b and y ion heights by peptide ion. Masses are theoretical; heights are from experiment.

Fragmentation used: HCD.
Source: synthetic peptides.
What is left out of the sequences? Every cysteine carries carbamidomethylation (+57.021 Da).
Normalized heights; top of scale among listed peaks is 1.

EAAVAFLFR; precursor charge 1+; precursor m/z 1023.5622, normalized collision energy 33
175.1190(1.00) "y1"
201.0870(0.14) "b2"
272.1241(0.69) "b3"
322.1874(0.21) "y2"
371.1925(0.48) "b4"
435.2714(0.21) "y3"
442.2296(0.76) "b5"
582.3398(0.19) "y4"
589.2980(0.55) "b6"
653.3770(0.18) "y5"
702.3821(0.22) "b7"
752.4454(0.11) "y6"
823.4825(0.09) "y7"
849.4505(0.06) "b8"
894.5196(0.67) "y8"

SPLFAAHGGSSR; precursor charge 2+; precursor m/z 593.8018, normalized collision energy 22
175.1190(0.11) "y1"
185.0921(0.15) "b2"
262.1510(0.02) "y2"
298.1761(0.36) "b3"
349.1830(0.03) "y3"
371.6832(0.08) "y8++"
406.2045(0.10) "y4"
445.2174(0.44) "y9++"
463.2259(0.51) "y5"
463.2299(0.51) "b10++"
501.7594(1.00) "y10++"
516.2817(0.54) "b5"
550.2858(0.41) "y11++"
587.3188(0.39) "b6"
600.2849(0.77) "y6"
671.3220(0.67) "y7"
724.3777(0.30) "b7"
742.3591(0.76) "y8"
781.3992(0.09) "b8"
838.4206(0.04) "b9"
889.4275(0.42) "y9"
1002.5115(0.30) "y10"

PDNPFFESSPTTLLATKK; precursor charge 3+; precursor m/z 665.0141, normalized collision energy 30
147.1128(0.22) "y1"
213.0870(0.47) "b2"
275.2078(0.12) "y2"
327.1299(0.75) "b3"
376.2554(0.11) "y3"
424.1827(0.26) "b4"
447.2926(0.29) "y4"
486.8080(0.94) "y9++"
530.3240(0.14) "y10++"
560.3766(0.38) "y5"
571.2511(0.45) "b5"
573.8401(0.08) "y11++"
638.3614(0.06) "y12++"
673.4607(0.21) "y6"
711.8956(0.15) "y13++"
718.3195(0.37) "b6"
774.5084(0.40) "y7"
785.4298(0.06) "y14++"
833.9562(0.31) "y15++"
847.3621(0.23) "b7"
875.5560(0.36) "y8"
890.9776(0.20) "y16++"
948.4911(0.12) "y17++"
972.6088(1.00) "y9"
1021.4261(0.08) "b9"
1059.6409(0.17) "y10"
1146.6729(0.23) "y11"
1275.7155(0.10) "y12"
1422.7838(0.08) "y13"

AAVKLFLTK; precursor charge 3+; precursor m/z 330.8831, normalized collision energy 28
143.0815(0.27) "b2"
147.1128(0.33) "y1"
242.1499(0.01) "b3"
248.1605(0.60) "y2"
361.2445(0.34) "y3"
370.2449(0.02) "b4"
375.2496(0.43) "y6++"
424.7838(0.19) "y7++"
460.3024(0.20) "y8++"
483.3289(0.06) "b5"
508.3130(0.44) "y4"
621.3970(1.00) "y5"
630.3973(0.04) "b6"
749.4920(0.79) "y6"
848.5604(0.04) "y7"

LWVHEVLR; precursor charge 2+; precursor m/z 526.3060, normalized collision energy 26
175.1190(0.07) "y1"
288.2030(0.04) "y2"
300.1707(0.73) "b2"
327.1901(0.31) "y5++"
376.7243(0.61) "y6++"
387.2714(0.08) "y3"
399.2391(0.09) "b3"
469.7640(0.40) "y7++"
516.3140(0.29) "y4"
536.2980(0.07) "b4"
653.3729(0.82) "y5"
665.3406(0.04) "b5"
752.4413(1.00) "y6"
764.4090(0.03) "b6"
877.4930(0.03) "b7"
938.5207(0.08) "y7"